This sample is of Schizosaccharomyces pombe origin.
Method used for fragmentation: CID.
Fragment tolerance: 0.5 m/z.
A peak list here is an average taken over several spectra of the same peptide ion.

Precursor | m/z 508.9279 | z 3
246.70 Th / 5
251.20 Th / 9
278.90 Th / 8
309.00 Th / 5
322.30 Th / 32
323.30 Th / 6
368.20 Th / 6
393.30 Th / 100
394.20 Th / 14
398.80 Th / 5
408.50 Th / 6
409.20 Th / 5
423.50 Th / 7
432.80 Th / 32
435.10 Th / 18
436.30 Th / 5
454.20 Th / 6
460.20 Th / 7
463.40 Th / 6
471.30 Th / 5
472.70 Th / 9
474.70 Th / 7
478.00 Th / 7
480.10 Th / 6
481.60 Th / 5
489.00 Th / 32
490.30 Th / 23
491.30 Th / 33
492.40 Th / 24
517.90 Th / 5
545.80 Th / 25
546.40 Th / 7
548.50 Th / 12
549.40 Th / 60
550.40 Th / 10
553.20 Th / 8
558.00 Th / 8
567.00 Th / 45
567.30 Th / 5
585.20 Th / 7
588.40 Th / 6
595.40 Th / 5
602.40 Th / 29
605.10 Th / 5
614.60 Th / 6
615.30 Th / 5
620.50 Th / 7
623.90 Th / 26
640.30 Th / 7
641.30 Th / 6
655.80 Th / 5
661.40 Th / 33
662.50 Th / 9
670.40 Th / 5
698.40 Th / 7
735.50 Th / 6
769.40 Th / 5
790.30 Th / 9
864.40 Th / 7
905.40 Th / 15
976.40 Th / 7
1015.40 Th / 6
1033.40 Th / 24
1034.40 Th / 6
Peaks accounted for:
322.30,y2 +FR
393.30,y3 +A
549.40,y5 +GV
620.50,y6 +A
735.50,y7 +D
368.20,y7++
864.40,y8 +E
432.80,y8++
545.80,y10++ +LI
595.40,y11++ +V
623.90,y12++ +G
435.10,b4
548.50,b5 +L
661.40,b6 +I
790.30,b7 +E
905.40,b8 +D
976.40,b9 +A
489.00,b9++
1033.40,b10 +G
567.00,b11++ +V
558.00,b11-H2O++
251.20,a2
602.40,b12++ or y6-H2O
394.20,y3 iso1
436.30,b4 iso1
550.40,y5 iso1
662.50,b6 iso1
1034.40,b10 iso1
Ranking:
  DYGVLIEDAGVAFR, 99%
Chemical formula: C69H105N17O22 | Monoisotopic mass: 1523.7620 Da | Explained intensity: 68% | Backbone bonds with an ion: 11 of 13 | Protein: Peroxiredoxin tpx1 (tpx1, O74887) | Protein positions: 111-124 | Species: Schizosaccharomyces pombe | Residues whose order the peaks leave open: D1-Y2, F13-R14